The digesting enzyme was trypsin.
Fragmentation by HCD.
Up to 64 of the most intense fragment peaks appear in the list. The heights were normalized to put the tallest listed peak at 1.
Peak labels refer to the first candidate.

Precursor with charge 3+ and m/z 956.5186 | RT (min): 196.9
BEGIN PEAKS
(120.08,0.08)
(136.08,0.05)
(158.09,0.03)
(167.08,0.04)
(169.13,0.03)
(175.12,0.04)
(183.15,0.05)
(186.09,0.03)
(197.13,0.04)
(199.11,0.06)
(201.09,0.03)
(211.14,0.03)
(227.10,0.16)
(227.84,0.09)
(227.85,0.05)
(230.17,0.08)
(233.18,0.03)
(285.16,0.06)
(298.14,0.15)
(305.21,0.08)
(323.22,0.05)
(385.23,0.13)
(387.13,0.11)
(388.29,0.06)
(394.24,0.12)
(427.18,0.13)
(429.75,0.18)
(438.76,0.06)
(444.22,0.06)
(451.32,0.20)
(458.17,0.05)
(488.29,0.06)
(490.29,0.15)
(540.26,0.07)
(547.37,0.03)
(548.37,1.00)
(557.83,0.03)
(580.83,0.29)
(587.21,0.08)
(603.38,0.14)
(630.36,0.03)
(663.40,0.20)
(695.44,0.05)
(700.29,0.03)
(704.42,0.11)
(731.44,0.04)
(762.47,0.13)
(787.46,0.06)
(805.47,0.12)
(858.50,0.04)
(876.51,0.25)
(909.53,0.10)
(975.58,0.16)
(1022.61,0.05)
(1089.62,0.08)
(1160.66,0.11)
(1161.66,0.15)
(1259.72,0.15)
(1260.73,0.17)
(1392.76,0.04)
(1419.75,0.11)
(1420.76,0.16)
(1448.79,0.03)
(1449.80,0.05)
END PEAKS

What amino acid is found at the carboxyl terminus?
That is lysine (K).

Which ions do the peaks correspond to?
120.08 imm F; 158.09 internal-NA-28; 186.09 internal-NA; 199.11 internal-PE-28; 201.09 internal-EA; 227.10 internal-PE; 285.16 internal-AVN; 298.14 internal-PEA; 305.21 tag ion; 387.13 internal-C[Carbamidomethyl]PE; 427.18 internal-PEAE; 451.32 y1; 458.17 internal-C[Carbamidomethyl]PEA; 490.29 b2; 540.26 internal-PEAEL; 548.37 y2; 603.38 b3; 663.40 y3; 704.42 b4; 762.47 y4; 787.46 b5-18; 805.47 b5; 858.50 b6-18; 876.51 b6; 909.53 y5; 975.58 b7; 1022.61 y6; 1089.62 b8; 1160.66 b9; 1161.66 b9 isotope; 1259.72 b10; 1260.73 b10 isotope; 1419.75 b11; 1420.76 b11 isotope; 1448.79 y10; 1449.80 y10 isotope

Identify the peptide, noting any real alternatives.
[TMTpro]-GQLTTAVNAVC[Carbamidomethyl]PEAELFVDPK[TMTpro] - 0.99

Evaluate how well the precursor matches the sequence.
Calculated m/z: 956.5205; error: -2.0 ppm.

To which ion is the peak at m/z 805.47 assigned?
At m/z 805.47 the ion is b5, which denotes the first 5 residues (GQLTT), charge 1+.

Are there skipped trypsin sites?
None were missed.